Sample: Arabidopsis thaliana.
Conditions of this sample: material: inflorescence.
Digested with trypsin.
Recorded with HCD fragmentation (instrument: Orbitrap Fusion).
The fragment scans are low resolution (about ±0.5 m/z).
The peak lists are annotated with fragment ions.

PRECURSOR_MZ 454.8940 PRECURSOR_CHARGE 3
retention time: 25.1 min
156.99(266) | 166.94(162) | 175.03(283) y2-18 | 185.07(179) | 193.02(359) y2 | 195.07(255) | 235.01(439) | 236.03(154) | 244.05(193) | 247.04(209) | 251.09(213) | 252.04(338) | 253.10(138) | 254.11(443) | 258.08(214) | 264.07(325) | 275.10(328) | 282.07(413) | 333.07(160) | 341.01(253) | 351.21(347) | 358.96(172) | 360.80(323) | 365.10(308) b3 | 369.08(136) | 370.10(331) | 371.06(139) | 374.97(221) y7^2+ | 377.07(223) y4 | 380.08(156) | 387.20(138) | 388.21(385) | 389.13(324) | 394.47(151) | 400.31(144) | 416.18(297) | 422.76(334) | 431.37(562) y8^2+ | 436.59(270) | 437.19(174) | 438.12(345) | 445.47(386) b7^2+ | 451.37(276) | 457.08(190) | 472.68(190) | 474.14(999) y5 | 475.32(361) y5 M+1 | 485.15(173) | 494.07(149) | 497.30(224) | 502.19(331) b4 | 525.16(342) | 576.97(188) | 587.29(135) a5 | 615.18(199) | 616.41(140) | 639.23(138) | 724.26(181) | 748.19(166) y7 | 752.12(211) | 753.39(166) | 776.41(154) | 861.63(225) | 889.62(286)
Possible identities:
1) INHHLHHPPSSS (98%)
Molecular formula: C59H87N21O17; Calculated mass: 1361.6589 Da; Error: +0.9 ppm; Precursor neutral mass: 1361.660 Da